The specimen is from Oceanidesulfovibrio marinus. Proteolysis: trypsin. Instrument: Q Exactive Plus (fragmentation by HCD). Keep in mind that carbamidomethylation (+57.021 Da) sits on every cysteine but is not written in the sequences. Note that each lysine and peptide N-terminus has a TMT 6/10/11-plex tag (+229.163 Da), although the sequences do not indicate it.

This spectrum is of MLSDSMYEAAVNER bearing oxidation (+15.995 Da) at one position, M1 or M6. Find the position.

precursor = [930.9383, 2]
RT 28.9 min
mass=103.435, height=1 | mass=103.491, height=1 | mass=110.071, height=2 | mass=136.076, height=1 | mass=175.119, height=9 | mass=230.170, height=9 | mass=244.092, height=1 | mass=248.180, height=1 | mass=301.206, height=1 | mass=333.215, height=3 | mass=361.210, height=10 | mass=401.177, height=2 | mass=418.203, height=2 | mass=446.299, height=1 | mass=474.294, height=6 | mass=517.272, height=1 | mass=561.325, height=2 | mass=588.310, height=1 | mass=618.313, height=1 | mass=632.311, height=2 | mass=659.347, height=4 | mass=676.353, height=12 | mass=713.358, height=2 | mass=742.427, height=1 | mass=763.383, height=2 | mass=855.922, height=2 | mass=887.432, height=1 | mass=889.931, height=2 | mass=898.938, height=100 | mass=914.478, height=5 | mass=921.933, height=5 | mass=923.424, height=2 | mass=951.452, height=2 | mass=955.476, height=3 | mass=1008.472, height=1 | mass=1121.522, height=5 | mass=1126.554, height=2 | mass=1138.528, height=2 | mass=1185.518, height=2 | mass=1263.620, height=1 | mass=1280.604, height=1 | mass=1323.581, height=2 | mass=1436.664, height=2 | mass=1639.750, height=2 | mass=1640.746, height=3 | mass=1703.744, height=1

Position of the modification: M6. Written out: MLSDSM[Oxidation]YEAAVNER. Placement on M6 fits b1 at 361.210, b2 at 474.294 and b4 at 676.353; placement on M1 does not.

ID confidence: near certain, 99%
Assignments: 898.938: p-CH4SO++, 676.353: b4, 361.210: b1, 175.119: y1, 230.170: cleaved tag, 474.294: b2, 921.933: p-H2O++, 1121.522: y10-CH4SO, 659.347: y6, 333.215: a1, 1323.581: y12-CH4SO, 401.177: y3-NH3, 1185.518: y10, 561.325: b3, 1436.664: y13-CH4SO, 763.383: b5, 418.203: y3, 951.452: y8, 1138.528: b8-CH4SO, 446.299: a2, 136.076: Imm-Y, 517.272: y4, 588.310: y5, 1280.604: b10-CH4SO